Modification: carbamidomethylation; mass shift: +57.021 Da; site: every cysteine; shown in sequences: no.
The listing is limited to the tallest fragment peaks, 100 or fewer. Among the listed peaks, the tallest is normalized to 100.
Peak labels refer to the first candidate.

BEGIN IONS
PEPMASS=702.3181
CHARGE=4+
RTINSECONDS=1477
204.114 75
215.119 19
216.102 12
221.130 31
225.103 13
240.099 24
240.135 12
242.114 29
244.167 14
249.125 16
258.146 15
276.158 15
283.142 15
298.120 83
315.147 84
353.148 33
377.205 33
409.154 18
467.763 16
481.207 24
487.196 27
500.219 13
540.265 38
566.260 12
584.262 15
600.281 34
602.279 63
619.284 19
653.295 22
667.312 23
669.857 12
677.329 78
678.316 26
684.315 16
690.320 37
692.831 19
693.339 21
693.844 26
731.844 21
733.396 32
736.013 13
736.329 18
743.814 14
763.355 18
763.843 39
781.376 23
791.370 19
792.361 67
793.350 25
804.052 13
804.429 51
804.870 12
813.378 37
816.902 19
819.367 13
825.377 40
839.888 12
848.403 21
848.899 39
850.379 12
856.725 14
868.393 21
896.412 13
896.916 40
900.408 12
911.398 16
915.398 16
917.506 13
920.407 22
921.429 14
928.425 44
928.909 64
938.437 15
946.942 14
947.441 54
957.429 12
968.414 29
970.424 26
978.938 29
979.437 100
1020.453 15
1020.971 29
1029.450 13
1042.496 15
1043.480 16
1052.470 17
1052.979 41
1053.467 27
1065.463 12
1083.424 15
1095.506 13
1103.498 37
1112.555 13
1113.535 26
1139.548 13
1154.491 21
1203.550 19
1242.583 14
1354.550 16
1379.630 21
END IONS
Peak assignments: 276.158 (y2); 377.205 (y3); 540.265 (y4); 677.329 (y5); 792.361 (y6); 1042.496 (y8); 1113.535 (y9); 1242.583 (y10); 1379.630 (y11); 690.320 (y11++); 763.843 (y12++); 813.378 (y13++); 848.899 (y14++); 566.260 (y14+++); 928.909 (y15++); 979.437 (y16++); 653.295 (y16+++); 1052.979 (y17++); 1103.498 (y18++); 315.147 (b2); 500.219 (b4); 1065.463 (b18++); 258.146 (y2-H2O); 911.398 (y7-H2O); 1095.506 (y9-H2O); 731.844 (y12-CH4SO++); 781.376 (y13-CH4SO++); 804.870 (y13-NH3++); 816.902 (y14-CH4SO++); 839.888 (y14-H2O++); 896.916 (y15-CH4SO++); 920.407 (y15-NH3++); 947.441 (y16-CH4SO++); 970.424 (y16-H2O++); 1020.971 (y17-CH4SO++); 298.120 (b2-NH3); 684.315 (b6-H2O); 221.130 (internal-TF-CO); 249.125 (internal-TF); 409.154 (internal-FTC)
Potential peptides:
- WQQGTTFTCAVM(+15.99)HEALHN(+0.98)HYTEK, 75%
Precursor neutral mass: 2805.243 Da

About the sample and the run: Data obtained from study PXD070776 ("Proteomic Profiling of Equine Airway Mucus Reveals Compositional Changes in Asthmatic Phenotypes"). The analysed material came from Equus caballus. Experimental condition: material: airway mucus from bronchoalveolar lavage fluid; extract: Alcian Blue precipitated mucus pellet, FASP tryptic digest. Digestion of the proteins employed trypsin. The instrument in this experiment was Q Exactive HF; ions were fragmented by HCD.